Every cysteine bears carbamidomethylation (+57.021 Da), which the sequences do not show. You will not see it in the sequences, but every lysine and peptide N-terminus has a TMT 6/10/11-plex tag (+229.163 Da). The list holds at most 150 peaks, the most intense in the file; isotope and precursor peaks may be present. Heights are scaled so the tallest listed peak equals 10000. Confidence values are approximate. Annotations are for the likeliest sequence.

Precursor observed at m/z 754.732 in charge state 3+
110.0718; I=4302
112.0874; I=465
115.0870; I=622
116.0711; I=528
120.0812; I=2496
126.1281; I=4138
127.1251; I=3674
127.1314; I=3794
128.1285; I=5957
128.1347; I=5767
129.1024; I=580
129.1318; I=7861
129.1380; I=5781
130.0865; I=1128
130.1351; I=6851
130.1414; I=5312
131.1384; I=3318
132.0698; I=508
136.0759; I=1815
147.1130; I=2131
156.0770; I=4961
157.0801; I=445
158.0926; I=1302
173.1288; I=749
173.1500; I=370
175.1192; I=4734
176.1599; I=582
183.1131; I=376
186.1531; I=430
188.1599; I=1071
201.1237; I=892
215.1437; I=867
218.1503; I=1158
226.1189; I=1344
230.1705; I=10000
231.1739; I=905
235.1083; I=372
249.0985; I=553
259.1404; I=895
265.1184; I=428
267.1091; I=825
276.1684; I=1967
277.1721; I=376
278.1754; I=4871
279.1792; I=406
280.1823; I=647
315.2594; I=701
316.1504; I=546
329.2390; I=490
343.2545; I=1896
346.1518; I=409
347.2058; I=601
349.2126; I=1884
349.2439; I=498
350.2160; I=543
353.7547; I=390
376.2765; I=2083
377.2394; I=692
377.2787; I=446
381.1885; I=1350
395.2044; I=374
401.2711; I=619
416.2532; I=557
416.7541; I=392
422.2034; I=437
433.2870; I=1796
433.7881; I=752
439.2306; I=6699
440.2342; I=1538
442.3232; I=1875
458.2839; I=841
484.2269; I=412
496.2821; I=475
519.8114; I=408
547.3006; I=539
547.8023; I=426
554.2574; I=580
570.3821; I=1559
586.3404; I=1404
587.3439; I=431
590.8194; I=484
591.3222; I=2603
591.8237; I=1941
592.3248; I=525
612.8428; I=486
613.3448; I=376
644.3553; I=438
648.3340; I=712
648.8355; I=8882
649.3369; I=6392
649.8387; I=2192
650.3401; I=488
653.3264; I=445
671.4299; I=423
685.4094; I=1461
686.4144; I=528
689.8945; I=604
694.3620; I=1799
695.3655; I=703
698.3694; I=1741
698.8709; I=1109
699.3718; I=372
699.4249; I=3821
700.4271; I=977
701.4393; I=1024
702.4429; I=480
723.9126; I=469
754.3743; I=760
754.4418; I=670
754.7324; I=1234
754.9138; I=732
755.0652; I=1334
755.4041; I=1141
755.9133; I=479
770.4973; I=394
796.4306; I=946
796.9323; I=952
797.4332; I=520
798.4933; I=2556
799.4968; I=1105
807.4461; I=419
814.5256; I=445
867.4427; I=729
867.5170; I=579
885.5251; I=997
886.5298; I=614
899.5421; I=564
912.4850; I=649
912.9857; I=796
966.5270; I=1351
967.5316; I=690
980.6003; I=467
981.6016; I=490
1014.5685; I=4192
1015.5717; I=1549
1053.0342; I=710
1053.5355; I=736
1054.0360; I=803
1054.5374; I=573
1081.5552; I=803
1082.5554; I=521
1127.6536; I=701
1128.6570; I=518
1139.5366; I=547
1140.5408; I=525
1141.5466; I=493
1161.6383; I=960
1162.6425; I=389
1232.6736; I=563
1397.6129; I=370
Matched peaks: 230.17 -> tag ion | 648.84 -> b6^2 | 129.13 -> tag reporter | 130.14 -> tag reporter | 439.23 -> y3 | 649.34 -> b6^2 isotope | 128.13 -> tag reporter | 129.14 -> tag reporter | 128.13 -> tag reporter | 130.14 -> tag reporter | 175.12 -> y1 | 126.13 -> tag reporter | 127.13 -> tag reporter | 127.13 -> tag reporter | 131.14 -> tag reporter | 591.32 -> b5^2 | 120.08 -> F immonium | 649.84 -> b6^2 2nd isotope | 276.17 -> y2 | 591.82 -> b5^2 isotope | 136.08 -> Y immonium | 698.37 -> b7^2 | 440.23 -> y3 isotope | 966.53 -> y8 | 755.07 -> prec^3 isotope | 158.09 -> y1-17 | 754.73 -> prec^3 | 755.40 -> prec^3 2nd isotope | 698.87 -> b7^2 isotope | 796.93 -> b9-18^2 isotope | 796.43 -> b9-18^2 | 231.17 -> tag ion isotope | 259.14 -> y2-17 | 1081.56 -> y9 | 912.99 -> b11^2 isotope | 377.24 -> b1 | 967.53 -> y8 isotope | 912.49 -> b11^2 | 554.26 -> y4 | 316.15 -> internal-TVD | 592.32 -> b5^2 2nd isotope | 1082.56 -> y9 isotope | 797.43 -> b9-18^2 2nd isotope | 349.24 -> a1 | 650.34 -> b6^2 3rd isotope | 112.09 -> R-17 immonium | 653.33 -> y5 | 422.20 -> y3-17 | 277.17 -> y2 isotope | 699.37 -> b7^2 2nd isotope | 1397.61 -> y11-17
Sequence: FKNW[+31.9898]DDVLTVDYTR
Chance of being right: 90%
Monoisotopic mass: 2261.1734 Da
Intensity explained: 57%
Bond coverage: 9 of 13
Taxon: Mus musculus
Observed mass: 2261.174 Da
Residues the ladder does not order: K2-D5, L8-T9

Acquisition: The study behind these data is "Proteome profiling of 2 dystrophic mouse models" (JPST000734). The sample is from Mus musculus. The sample: strain: C57BL/6 background; material: tibialis anterior muscle; health: mixed: healthy and Duchenne muscular dystrophy models; time: 16 weeks of age; multiplexed genotypes: wild type, mdx, mdx52 (3 mice each); fraction: IEF fraction 41. Protein cleavage by trypsin. The measurements used Q Exactive as the mass spectrometer and HCD for fragmentation.